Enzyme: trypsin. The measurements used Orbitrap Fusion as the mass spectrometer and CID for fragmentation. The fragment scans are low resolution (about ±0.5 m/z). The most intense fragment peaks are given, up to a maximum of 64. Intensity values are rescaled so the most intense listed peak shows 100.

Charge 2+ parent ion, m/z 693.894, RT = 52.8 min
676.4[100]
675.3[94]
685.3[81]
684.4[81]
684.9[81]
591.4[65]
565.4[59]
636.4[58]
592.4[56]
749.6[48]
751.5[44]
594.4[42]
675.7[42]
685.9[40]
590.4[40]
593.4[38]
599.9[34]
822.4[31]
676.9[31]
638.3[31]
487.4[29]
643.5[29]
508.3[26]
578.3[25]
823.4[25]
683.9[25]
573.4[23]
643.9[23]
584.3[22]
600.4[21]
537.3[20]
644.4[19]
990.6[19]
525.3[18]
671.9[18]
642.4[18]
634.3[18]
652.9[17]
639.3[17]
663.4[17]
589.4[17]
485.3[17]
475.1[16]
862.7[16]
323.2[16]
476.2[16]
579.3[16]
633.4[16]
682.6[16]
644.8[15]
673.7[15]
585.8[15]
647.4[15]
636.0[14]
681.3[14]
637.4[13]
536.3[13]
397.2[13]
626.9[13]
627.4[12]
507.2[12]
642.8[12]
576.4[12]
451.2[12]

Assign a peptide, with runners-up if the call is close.
MGHAGAIIAGGK(+304.21)
Chance of being right: 99%
Competing matches: none found

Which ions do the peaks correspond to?
precursor-18^2	684.9
y3	565.4
y4	636.4
y5	749.6
b8	751.5
y10^2	599.9
b9	822.4
b7	638.3
y2	508.3
y8	990.6
b6	525.3
y6	862.7
y4 isotope	637.4
b4	397.2
b6-18	507.2
y1	451.2

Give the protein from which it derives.
Succinate--CoA ligase [ADP/GDP-forming] subunit alpha, mitochondrial (Suclg1, Q9WUM5), residues 297 to 308.

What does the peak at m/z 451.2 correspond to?
m/z 451.2 represents y1, namely the last residue (K), charge 1+.

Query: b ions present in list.
b4, b6, b7, b8 and b9.